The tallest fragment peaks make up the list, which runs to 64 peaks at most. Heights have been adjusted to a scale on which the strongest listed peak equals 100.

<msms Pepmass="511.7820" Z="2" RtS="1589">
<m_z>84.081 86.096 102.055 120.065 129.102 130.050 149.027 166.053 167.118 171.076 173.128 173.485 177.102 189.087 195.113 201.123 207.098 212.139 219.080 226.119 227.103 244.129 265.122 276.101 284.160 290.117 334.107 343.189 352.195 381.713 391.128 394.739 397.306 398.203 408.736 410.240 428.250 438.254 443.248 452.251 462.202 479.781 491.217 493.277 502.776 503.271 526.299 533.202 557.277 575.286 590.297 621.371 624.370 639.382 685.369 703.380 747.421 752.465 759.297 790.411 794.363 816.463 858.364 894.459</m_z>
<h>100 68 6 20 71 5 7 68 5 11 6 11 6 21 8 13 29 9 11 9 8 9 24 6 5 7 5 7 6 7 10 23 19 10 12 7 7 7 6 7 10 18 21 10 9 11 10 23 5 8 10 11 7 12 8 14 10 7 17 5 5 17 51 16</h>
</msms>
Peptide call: KM(ox)ADKILST
Estimated probability: 0.99
Close rivals: none in contention
Formula: C43H79N11O15S; Calculated monoisotopic mass: 1021.5478 Da; Error: +1.6 ppm; Explained intensity: 47%; Bond coverage: 7 of 8; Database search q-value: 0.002; Source protein: Gamma-tubulin complex component 2 (TUBGCP2, Q9BSJ2); Protein positions: 445-453; Organism: Homo sapiens; Precursor neutral mass: 1021.549 Da; Stretches of unproven order: A3-D4
Peaks accounted for:
84.081,K-NH3 immonium
86.096,L/I immonium
102.055,y1-H2O
120.065,y1
189.087,y2-H2O
207.098,y2
212.139,b2-CH4SO
334.107,int(M(ox)AD)
343.189,b6-H2O++
352.195,b6++
398.203,b4-CH4SO
408.736,b7++
428.250,int(ADKI)
443.248,b8-H2O++
452.251,b8++
462.202,b4
479.781,precursor-CH4SO++
502.776,precursor-H2O++
503.271,precursor-NH3++
526.299,b5-CH4SO
590.297,b5
639.382,b6-CH4SO
685.369,b6-H2O
703.380,b6
747.421,y7
752.465,b7-CH4SO
816.463,b7
894.459,y8

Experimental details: The sample analysed here came from Homo sapiens. Sample details: run type: fraction series; strain: SK-N-MC expressing HLA-A*02:01; material: cells; health: Ewing sarcoma; treatment: interferon gamma; dose: 100 IU/mL; time: 24 h; extract: HLA class I peptides (bb7.2 immunoprecipitation); fraction: 4. The peptides under study were measured in the absence of a protease digestion step. Recorded with HCD fragmentation (instrument: Orbitrap Fusion).